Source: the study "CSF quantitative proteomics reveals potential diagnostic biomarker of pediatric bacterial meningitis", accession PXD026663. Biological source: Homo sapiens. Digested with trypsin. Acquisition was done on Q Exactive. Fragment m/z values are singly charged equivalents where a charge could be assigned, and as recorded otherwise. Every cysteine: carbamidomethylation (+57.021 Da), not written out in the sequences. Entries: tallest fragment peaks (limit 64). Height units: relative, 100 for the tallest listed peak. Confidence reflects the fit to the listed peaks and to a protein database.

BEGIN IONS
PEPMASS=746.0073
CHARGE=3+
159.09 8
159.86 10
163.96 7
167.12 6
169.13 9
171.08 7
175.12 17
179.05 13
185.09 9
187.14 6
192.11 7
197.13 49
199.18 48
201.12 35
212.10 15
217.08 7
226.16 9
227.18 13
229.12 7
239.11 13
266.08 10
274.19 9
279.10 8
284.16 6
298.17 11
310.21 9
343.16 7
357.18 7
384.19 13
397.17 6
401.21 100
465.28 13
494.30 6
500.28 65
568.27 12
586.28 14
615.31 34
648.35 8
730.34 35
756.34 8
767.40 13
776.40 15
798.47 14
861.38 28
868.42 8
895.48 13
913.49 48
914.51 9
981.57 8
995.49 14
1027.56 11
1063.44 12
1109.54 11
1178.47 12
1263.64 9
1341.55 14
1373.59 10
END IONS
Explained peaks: 175.12 is y1+ +R | 401.21 is y3+ +PE | 500.28 is y4+ +V | 615.31 is y5+ +D | 730.34 is y6+ +D | 861.38 is y7+ +M | 1063.44 is y9+ +SD | 1178.47 is y10+ +D | 1341.55 is y11+ +Y | 586.28 is b7+ | 895.48 is b10+ +PVI | 384.19 is y3-NH3+ | 568.27 is b7-H2O+ | 284.16 is internal SPV | 298.17 is internal SPL | 310.21 is internal PVI
Assignment: SGGSPLSPVIYDSDMDDVPER - 99%
PTMs: none | Calculated mass: 2235.0001 Da | Mass error: -0.0 ppm | Share of listed intensity explained: 43% | Backbone bonds with an ion: 10 of 20 | Taxon: Homo sapiens | Measured neutral mass: 2235.000 Da